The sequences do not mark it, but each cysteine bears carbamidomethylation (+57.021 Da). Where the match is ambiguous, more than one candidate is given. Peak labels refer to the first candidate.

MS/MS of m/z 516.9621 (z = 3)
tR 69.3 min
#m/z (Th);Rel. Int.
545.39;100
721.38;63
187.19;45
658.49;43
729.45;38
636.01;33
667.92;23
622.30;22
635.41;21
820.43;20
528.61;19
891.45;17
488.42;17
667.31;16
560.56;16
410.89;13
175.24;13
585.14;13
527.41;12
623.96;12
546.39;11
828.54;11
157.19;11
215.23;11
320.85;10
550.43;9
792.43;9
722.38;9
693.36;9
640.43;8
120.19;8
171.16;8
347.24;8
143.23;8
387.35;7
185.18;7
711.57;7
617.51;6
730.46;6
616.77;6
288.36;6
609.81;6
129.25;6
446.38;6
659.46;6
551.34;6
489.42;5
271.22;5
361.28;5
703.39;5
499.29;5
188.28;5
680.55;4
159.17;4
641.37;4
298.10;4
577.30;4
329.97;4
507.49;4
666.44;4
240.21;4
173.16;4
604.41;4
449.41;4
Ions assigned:
* 175.24 = y1
* 288.36 = y2
* 387.35 = y3
* 488.42 = y4
* 545.39 = y5
* 658.49 = y6
* 729.45 = y7
* 828.54 = y8
* 622.30 = b6
* 721.38 = b7
* 361.28 = b7++
* 820.43 = b8
* 410.89 = b8++
* 891.45 = b9
* 446.38 = b9++
* 157.19 = y1-H2O
* 271.22 = y2-NH3
* 527.41 = y5-H2O
* 640.43 = y6-H2O
* 489.42 = y4 13C
* 546.39 = y5 13C
* 659.46 = y6 13C
* 722.38 = b7 13C
* 730.46 = y7 13C
Likeliest peptide: SGKYDAVVALGTVIR (99%)
Molecular formula: C69H117N19O21 | Calculated monoisotopic mass: 1547.8671 Da | Backbone bonds with an ion: 9 of 14 | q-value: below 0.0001 | Stretches of unproven order: S1-A6

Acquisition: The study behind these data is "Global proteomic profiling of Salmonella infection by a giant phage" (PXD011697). Species: Salmonella phage SPN3US. The sample: material: cells; medium: M9CA medium with glucose. The digest was prepared with trypsin. Spectrometer: Orbitrap Fusion Lumos. Fragments were measured at unit resolution, so match them within 0.5 m/z.